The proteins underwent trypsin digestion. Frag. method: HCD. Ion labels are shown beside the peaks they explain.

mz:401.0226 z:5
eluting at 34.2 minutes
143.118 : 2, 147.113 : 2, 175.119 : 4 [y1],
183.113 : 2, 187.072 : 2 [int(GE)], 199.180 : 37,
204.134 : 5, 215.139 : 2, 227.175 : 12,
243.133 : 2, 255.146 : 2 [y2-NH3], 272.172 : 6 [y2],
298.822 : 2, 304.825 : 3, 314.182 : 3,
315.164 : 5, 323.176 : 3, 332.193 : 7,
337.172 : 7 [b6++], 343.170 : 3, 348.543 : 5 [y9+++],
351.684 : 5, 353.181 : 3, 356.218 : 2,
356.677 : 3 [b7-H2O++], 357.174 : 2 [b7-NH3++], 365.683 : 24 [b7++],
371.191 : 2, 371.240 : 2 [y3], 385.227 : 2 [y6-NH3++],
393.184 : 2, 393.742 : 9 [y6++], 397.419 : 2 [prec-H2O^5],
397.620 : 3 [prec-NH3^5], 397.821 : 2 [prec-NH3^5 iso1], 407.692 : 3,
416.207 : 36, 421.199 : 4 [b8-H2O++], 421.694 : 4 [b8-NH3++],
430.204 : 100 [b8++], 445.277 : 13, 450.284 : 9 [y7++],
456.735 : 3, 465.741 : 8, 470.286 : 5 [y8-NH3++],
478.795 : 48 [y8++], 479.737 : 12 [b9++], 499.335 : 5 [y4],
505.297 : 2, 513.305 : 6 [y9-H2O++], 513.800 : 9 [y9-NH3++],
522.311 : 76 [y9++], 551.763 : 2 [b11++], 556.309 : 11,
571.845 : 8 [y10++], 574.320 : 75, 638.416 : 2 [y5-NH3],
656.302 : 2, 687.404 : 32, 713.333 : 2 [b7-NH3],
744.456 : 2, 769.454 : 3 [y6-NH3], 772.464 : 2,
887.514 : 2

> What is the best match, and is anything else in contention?
RSRSGEGEVSGLMRKVPR (firm, 99%)

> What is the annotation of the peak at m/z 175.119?
The peak at m/z 175.119 is the ion y1, which here means the last residue (R), charge 1+.